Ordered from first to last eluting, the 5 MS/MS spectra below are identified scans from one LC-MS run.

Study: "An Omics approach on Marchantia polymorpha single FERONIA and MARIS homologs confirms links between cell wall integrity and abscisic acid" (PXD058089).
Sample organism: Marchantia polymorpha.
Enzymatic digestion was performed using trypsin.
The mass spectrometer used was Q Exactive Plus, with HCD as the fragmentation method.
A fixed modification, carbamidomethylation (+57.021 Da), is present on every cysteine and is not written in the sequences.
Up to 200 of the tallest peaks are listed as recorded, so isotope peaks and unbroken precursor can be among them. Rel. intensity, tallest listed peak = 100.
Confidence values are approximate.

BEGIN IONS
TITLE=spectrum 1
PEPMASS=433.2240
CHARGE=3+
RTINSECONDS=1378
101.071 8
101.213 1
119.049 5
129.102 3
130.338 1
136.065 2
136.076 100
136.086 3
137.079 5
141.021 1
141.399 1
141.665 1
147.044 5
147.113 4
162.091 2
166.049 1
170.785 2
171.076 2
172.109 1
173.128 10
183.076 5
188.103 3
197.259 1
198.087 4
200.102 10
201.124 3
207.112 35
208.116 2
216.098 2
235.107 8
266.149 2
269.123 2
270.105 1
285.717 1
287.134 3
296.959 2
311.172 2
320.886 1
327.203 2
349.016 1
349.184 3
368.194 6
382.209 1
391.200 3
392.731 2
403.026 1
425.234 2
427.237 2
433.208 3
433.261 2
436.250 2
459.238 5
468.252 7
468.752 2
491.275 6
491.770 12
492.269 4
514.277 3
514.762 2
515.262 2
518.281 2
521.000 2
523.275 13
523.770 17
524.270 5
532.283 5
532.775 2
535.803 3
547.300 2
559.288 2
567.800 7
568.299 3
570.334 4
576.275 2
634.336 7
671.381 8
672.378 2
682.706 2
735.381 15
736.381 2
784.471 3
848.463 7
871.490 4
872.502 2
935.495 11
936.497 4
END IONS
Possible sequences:
1. YAQSLTSRPM(+15.99)K - 0.99
Formula: C55H92N16O18S
Intensity explained: 75%
Bonds covered: 9 of 10
Peak annotations:
136.076: Imm-Y
207.112: a2
523.770: y9-NH3^2
735.381: y6
523.275: y9-H2O^2
935.495: y8
173.128: int(SL-CO)
200.102: int(AQ)
235.107: b2
101.071: Imm-Q
671.381: y6-CH4SO
634.336: y5
848.463: y7
468.252: y8^2
567.800: y10^2
368.194: y6^2
524.270: y9-NH3^2 iso1
532.283: y9^2
137.079: Imm-Y iso1
936.497: y8 iso1
147.113: y1
198.087: int(QS-H2O)
570.334: y5-CH4SO
287.134: int(AQS)
535.803: y10-CH4SO^2
129.102: y1-H2O
201.124: int(SL)
568.299: y10^2 iso1
391.200: y3
188.103: int(QS-CO)
784.471: y7-CH4SO
208.116: a2 iso1
436.250: y8-CH4SO^2
216.098: int(QS)
468.752: y8^2 iso1
736.381: y6 iso1
547.300: y4
327.203: y3-CH4SO
559.288: y10-NH3^2
576.275: b10^2
269.123: int(AQS-H2O)
172.109: int(AQ-CO)

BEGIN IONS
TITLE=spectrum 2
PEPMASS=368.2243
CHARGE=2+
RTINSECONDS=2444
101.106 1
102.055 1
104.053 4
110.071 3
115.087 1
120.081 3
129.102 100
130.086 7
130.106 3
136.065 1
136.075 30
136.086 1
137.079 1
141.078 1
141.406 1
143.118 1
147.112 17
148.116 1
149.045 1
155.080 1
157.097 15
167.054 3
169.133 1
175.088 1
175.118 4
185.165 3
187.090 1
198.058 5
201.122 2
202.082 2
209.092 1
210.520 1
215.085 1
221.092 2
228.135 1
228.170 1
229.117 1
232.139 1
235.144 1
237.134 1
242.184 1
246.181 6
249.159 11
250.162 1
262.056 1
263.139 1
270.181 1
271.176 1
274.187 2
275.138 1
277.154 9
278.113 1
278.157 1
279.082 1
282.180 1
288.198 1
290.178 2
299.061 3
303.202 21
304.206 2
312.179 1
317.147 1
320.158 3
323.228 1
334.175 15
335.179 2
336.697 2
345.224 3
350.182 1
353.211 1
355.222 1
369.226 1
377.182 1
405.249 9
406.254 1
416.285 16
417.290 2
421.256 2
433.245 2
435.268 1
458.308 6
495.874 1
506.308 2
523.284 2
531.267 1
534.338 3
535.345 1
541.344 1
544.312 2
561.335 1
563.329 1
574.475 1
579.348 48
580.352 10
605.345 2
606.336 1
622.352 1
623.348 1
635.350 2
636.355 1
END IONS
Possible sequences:
1. GVYLGVK - 0.98
Formula: C35H58N8O9
Intensity explained: 77%
Bonds covered: 5 of 6
Peak annotations:
129.102: a2
579.348: y5
136.075: Imm-Y
303.202: y3
147.112: y1
416.285: y4
334.175: int(YLG)
157.097: b2
249.159: int(YL-CO)
580.352: y5 iso1
277.154: int(YL)
405.249: a4
130.086: y1-NH3
246.181: y2
130.106: a2 iso1
320.158: b3
417.290: y4 iso1
290.178: y5^2
335.179: int(YLG) iso1
304.206: y3 iso1
433.245: b4
137.079: Imm-Y iso1
235.144: int(VY-CO)
250.162: int(YL-CO) iso1
263.139: int(VY)
278.157: int(YL) iso1
270.181: int(LGV)
406.254: a4 iso1
148.116: y1 iso1
228.170: y2-H2O
101.106: Imm-K

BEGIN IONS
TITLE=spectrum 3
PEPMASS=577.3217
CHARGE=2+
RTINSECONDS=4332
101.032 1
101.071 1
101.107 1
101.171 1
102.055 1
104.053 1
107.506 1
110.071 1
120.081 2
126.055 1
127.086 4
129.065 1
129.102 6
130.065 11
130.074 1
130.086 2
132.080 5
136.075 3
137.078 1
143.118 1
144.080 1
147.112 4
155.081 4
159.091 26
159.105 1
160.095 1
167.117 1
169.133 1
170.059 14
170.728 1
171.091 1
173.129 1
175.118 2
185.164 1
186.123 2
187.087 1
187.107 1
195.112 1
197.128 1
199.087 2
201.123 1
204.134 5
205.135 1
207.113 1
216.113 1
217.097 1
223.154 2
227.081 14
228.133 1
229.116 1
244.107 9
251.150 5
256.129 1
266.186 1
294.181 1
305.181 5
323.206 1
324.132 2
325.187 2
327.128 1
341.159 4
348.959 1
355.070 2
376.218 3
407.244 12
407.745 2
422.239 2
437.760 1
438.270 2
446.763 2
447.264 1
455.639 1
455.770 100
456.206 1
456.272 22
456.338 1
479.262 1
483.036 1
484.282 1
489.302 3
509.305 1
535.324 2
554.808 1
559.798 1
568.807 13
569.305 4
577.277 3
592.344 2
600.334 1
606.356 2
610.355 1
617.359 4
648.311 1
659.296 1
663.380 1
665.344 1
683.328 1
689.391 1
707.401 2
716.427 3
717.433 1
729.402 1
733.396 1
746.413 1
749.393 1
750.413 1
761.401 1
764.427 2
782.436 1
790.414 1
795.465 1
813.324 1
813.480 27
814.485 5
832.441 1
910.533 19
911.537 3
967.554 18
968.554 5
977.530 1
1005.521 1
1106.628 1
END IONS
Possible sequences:
1. WGPPVQLATGK - 0.99
Formula: C54H84N14O14
Intensity explained: 77%
Bonds covered: 10 of 10
Peak annotations:
455.770: y9^2
813.480: y8
159.091: Imm-W
456.272: y9^2 iso1
910.533: y9
967.554: y10
568.807: precursor-NH3^2
407.244: y8^2
244.107: b2
129.102: y1-H2O
204.134: y2
814.485: y8 iso1
305.181: y3
968.554: y10 iso1
147.112: y1
127.086: int(GP-CO)
155.081: int(GP)
569.305: precursor-NH3^2 iso1
617.359: y6
341.159: b3
911.537: y9 iso1
489.302: y5
716.427: y7
376.218: y4
422.239: int(PPVQ)
130.086: y1-NH3
446.763: y9-H2O^2
535.324: int(PPVQL)
325.187: int(PVQ)
407.745: y8^2 iso1
438.270: int(PVQL)
606.356: int(PPVQLA)
186.123: y2-H2O
600.334: y6-NH3
197.128: int(PV)
294.181: int(PPV)
509.305: int(PVQLA)
795.465: y8-H2O
648.311: b6-NH3
160.095: Imm-W iso1
169.133: int(PV-CO)
447.264: y9-H2O^2 iso1
195.112: int(PP)
101.071: Imm-Q
761.401: b7-NH3
610.355: int(PVQLAT)
101.107: Imm-K
216.113: a2
187.107: y2-NH3
484.282: y10^2
832.441: b8-NH3
167.117: int(PP-CO)
717.433: y7 iso1
665.344: b6
228.133: int(VQ)
205.135: y2 iso1

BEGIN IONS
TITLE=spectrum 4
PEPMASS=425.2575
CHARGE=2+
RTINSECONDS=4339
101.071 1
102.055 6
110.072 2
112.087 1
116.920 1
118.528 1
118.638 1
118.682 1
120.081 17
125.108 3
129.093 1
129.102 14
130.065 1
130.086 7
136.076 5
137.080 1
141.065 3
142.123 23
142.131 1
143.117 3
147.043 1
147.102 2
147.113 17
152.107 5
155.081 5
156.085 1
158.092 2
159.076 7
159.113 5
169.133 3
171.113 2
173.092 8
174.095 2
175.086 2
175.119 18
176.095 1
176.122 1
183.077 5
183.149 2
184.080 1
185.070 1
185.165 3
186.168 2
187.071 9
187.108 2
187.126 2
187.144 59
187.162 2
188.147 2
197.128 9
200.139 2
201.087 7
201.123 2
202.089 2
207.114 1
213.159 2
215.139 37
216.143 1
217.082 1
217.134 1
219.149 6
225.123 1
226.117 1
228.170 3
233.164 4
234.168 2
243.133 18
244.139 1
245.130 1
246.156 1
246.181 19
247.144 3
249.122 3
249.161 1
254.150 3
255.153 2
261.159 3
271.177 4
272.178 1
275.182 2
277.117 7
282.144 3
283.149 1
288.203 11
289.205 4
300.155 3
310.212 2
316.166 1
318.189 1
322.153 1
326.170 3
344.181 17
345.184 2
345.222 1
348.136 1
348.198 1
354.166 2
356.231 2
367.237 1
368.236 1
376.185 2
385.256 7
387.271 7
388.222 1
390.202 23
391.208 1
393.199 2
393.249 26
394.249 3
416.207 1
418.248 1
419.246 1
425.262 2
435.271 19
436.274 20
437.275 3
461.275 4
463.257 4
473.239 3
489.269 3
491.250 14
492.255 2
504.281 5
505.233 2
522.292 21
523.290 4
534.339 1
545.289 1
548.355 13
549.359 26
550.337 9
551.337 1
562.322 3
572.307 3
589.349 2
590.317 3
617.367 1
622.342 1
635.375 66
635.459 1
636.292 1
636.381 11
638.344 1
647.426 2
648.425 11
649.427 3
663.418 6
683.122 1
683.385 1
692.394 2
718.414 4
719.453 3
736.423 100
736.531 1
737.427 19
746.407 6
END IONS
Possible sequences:
1. ITLEFVK - 0.99
Formula: C41H68N8O11
Intensity explained: 58%
Bonds covered: 6 of 6
Peak annotations:
736.423: y6
635.375: y5
187.144: a2
215.139: b2
393.249: y3
390.202: int(LEF)
522.292: y4
246.181: y2
737.427: y6 iso1
243.133: int(LE)
147.113: y1
344.181: int(TLE)
120.081: Imm-F
491.250: int(TLEF)
129.102: y1-H2O
636.381: y5 iso1
197.128: b2-H2O
130.086: y1-NH3
277.117: int(EF)
219.149: int(FV-CO)
102.055: Imm-E
504.281: y4-H2O
718.414: y6-H2O
523.290: y4 iso1
489.269: int(LEFV)
228.170: y2-H2O
249.122: int(EF-CO)
394.249: y3 iso1
247.144: int(FV)
326.170: int(TLE-H2O)
310.212: b3-H2O
188.147: a2 iso1
345.184: int(TLE) iso1
492.255: int(TLEF) iso1
376.185: int(EFV)
391.208: int(LEF) iso1
216.143: b2 iso1
617.367: y5-H2O
244.139: int(LE) iso1
318.189: y5^2
225.123: int(LE-H2O)

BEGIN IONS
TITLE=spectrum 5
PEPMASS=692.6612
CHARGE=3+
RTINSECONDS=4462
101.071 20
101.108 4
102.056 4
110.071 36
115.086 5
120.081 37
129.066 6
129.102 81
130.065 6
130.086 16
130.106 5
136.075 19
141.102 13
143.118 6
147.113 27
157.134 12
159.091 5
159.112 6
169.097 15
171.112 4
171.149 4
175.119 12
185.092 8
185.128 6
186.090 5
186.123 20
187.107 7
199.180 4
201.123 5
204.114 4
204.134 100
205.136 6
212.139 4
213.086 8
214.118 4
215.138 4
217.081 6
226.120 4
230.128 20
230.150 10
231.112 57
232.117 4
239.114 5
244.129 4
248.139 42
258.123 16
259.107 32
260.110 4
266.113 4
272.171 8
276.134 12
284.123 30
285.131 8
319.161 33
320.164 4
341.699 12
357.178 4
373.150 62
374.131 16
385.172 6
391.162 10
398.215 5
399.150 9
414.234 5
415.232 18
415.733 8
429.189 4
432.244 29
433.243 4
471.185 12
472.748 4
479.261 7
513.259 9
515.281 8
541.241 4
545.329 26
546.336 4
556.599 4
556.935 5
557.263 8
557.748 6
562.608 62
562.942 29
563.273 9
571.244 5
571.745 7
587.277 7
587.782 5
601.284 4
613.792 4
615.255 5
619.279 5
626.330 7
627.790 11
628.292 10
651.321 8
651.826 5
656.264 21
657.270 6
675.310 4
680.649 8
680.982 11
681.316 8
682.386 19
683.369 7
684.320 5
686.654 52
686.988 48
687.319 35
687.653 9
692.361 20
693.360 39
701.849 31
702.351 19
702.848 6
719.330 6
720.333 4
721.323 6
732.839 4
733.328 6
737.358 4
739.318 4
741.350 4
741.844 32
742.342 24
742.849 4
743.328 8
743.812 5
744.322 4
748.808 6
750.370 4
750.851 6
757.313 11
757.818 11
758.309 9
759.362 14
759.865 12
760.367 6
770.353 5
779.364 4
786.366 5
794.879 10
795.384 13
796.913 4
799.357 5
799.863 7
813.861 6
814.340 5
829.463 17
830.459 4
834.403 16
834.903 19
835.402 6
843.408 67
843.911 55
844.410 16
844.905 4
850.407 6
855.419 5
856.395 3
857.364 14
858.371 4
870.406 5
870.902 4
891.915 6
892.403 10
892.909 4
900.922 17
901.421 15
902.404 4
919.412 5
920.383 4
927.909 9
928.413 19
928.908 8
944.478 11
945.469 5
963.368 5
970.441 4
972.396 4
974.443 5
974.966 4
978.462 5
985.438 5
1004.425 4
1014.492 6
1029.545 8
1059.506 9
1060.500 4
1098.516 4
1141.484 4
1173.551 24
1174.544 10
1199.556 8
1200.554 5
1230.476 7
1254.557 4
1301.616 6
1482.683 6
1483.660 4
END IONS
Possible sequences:
1. QFDPADTKNDDFHLLDGK - 0.99
Formula: C91H134N24O32
Intensity explained: 69%
Bonds covered: 16 of 17
Peak annotations:
204.134: y2
129.102: y1-H2O
843.408: y15^2
373.150: b3-H2O
562.608: y15^3
843.911: y15^2 iso1
686.654: precursor-H2O^3
686.988: precursor-H2O^3 iso1
248.139: a2
120.081: Imm-F
110.071: Imm-H
687.319: precursor-H2O^3 iso2
319.161: y3
259.107: b2-NH3
701.849: y12^2
284.123: int(DPA)
432.244: y4
562.942: y15^3 iso1
147.113: y1
545.329: y5
1173.551: y10
656.264: b6-H2O
101.071: a1
186.123: y2-H2O
834.903: y15-NH3^2
682.386: y6
702.351: y12^2 iso1
928.413: b16-NH3^2
415.232: y7^2
829.463: y7
900.922: y16^2
374.131: b3-NH3
834.403: y15-H2O^2
130.086: y1-NH3
844.410: y15^2 iso2
258.123: b2-H2O
901.421: y16^2 iso1
169.097: int(PA)
759.362: y13^2
795.384: y14^2 iso1
141.102: int(PA-CO)
341.699: y6^2
759.865: y13^2 iso1
276.134: b2
471.185: b4-NH3
757.818: b13-NH3^2
757.313: b7-H2O
944.478: y8
794.879: y14^2
1174.544: y10 iso1
892.403: y16-NH3^2
391.162: b3
230.150: int(TK)
399.150: int(DPAD)
927.909: b16-H2O^2
1059.506: y9
687.653: precursor-H2O^3 iso3
563.273: y15^3 iso2
415.733: y7^2 iso1
928.908: b16-NH3^2 iso1
185.092: int(DP-CO)
651.321: y11^2
213.086: int(DP)
479.261: int(HLLD)
587.277: y10^2
187.107: y2-NH3
1230.476: b11-NH3
702.848: y12^2 iso2
217.081: int(DT)
891.915: y16-H2O^2
835.402: y15-NH3^2 iso1
750.851: y13-NH3^2
813.861: b14-H2O^2
657.270: b6-H2O iso1
557.748: b10-H2O^2
385.172: int(PADT)
205.136: y2 iso1
760.367: y13^2 iso2
615.255: b11-H2O^2
130.106: y1-H2O iso1
651.826: y11^2 iso1
398.215: int(FHL)
414.234: y4-H2O
786.366: y14-NH3^2
587.782: y10^2 iso1
870.406: b15-H2O^2
212.139: int(TK-H2O)
260.110: b2-NH3 iso1
892.909: y16-NH3^2 iso1
433.243: y4 iso1
1060.500: y9 iso1
870.902: b15-H2O^2 iso1
101.108: Imm-K
541.241: b5-H2O
844.905: y15^2 iso3
546.336: y5 iso1
472.748: y8^2
320.164: y3 iso1